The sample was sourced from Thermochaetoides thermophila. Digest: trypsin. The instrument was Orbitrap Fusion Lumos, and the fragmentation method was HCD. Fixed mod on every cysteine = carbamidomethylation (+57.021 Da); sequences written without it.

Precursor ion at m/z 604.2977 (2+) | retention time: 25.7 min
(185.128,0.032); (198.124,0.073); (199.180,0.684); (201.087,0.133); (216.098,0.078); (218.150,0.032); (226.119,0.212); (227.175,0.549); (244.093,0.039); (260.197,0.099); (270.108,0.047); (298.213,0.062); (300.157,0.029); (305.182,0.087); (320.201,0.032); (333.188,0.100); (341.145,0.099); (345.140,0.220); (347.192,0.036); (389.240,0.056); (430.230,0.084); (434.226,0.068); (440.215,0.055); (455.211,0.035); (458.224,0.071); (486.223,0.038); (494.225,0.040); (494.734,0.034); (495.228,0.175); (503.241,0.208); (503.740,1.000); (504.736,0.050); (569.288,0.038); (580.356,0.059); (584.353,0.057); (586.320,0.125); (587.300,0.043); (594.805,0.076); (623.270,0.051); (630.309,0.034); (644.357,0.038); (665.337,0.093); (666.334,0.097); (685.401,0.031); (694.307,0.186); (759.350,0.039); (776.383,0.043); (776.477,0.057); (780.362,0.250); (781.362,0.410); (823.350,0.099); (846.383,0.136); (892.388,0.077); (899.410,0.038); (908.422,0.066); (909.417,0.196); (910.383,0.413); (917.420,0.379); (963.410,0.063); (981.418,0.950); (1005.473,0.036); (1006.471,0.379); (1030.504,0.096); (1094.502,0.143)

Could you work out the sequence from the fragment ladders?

The precursor at m/z 604.2977, charge 2+, has a neutral mass of 1206.581 Da.

Here is the y series, read from the C-terminus and starting from water plus a proton (19.018):
y ion 347.192: +328.174 = unidentified residues
y ion 494.225: +147.033 = M(+15.99)
y ion 623.270: +129.045 = E
y ion 694.307: +71.037 = A
y ion 823.350: +129.043 = E
y ion 910.383: +87.033 = S
y ion 981.418: +71.035 = A
y ion 1094.502: +113.084 = L/I
What is left from the last y ion to MH+: 113.09 = L/I

Starting from a proton (1.007), the b series reads from the N-terminus:
b2 227.175: +226.168 = possibly L/I + L/I
b3 298.213: +71.038 = A

So far the sequence reads LLASEAEM[+15.9949][gap 328.174], with masses in place of the unread parts. Read L as L or I.

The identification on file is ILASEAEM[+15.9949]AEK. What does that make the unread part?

328.174 Da is AEK, whose residues add up to 328.175.
Calculated mass 1206.580 Da; observed 1206.581 Da.

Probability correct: 99%
Assignments:
y3	347.192
y4	494.225
y5	623.270
y6	694.307
y7	823.350
y8	910.383
y9	981.418
y10	1094.502
b2	227.175
b3	298.213
y4-CH4SO	430.230
y6-CH4SO	630.309
y7-CH4SO	759.350
y8-CH4SO	846.383
y9-CH4SO	917.420
y9-H2O	963.410
y10-CH4SO	1030.504
a2	199.180